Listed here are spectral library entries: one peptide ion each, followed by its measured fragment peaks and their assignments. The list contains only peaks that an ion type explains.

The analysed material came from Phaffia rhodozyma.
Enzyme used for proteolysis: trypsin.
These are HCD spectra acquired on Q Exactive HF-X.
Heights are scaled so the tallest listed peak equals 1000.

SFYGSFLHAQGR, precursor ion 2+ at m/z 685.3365
{110.072, 90} (Imm-H), {120.081, 369} (Imm-F), {136.076, 581} (Imm-Y), {175.119, 147} (y1), {207.113, 968} (a2),
{232.140, 87} (y2), {235.108, 375} (b2), {308.124, 77} (internal YGS), {360.198, 182} (y3), {431.235, 402} (y4),
{458.243, 153} (y8(2+)), {486.753, 233} (y9(2+)), {568.290, 1000} (y5), {681.379, 328} (y6), {828.447, 220} (y7),
{915.478, 198} (y8), {972.500, 585} (y9), {1135.564, 522} (y10)
Match confidence: very high, 99%

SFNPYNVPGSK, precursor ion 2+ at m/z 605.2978
{120.081, 98} (Imm-F), {129.102, 32} (y1-18), {136.076, 74} (Imm-Y), {147.113, 21} (y1), {184.108, 20} (internal NP-28),
{207.113, 1000} (a2), {212.103, 27} (internal NP), {233.128, 66} (internal PY-28), {234.144, 30} (y2), {235.108, 335} (b2),
{242.113, 26} (internal PGS), {261.123, 52} (internal PY), {262.118, 69} (internal FN), {278.113, 26} (internal YN), {291.166, 51} (y3),
{332.123, 29} (b3-17), {349.150, 61} (b3), {370.208, 74} (y4-18), {375.166, 223} (internal NPY), {388.219, 946} (y4),
{431.226, 242} (y8(2+)), {469.277, 18} (y5-18), {474.234, 111} (internal PYNV), {479.244, 21} (y9-18(2+)), {479.736, 22} (y9-17(2+)),
{487.287, 99} (y5), {488.248, 37} (y9(2+)), {489.209, 36} (internal NPYN), {601.330, 173} (y6), {764.392, 134} (y7),
{861.446, 628} (y8), {975.489, 118} (y9)
Match confidence: very high, 99%

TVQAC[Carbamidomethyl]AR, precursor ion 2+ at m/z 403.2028
{173.128, 1000} (a2), {175.119, 179} (y1), {201.123, 152} (b2), {246.155, 62} (y2), {301.187, 74} (a3),
{406.186, 65} (y3), {477.223, 245} (y4), {588.255, 159} (y5-17), {605.282, 736} (y5)
Match confidence: very high, 98%

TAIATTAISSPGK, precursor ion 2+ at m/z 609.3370
{129.102, 1000} (y1-18), {145.097, 279} (a2), {147.113, 274} (y1), {173.092, 534} (b2), {286.176, 349} (b3),
{301.187, 498} (y3), {475.250, 202} (y5), {659.371, 230} (y7), {760.420, 263} (y8), {861.469, 360} (y9),
{932.504, 516} (y10), {1045.585, 180} (y11)
Match confidence: high, 90%

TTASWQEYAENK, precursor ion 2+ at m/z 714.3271
{129.102, 124} (y1-18), {130.086, 507} (y1-17), {159.091, 117} (Imm-W), {175.108, 754} (a2), {185.092, 427} (b2-18),
{203.103, 642} (b2), {256.129, 1000} (b3-18), {261.156, 170} (y2), {274.138, 67} (b3), {343.161, 318} (b4-18),
{372.188, 65} (y3-18), {461.236, 165} (y4), {624.299, 186} (y5), {753.341, 187} (y6), {864.373, 136} (y7-17),
{881.400, 194} (y7), {1067.479, 162} (y8), {1154.511, 213} (y9)
Match confidence: very high, 99%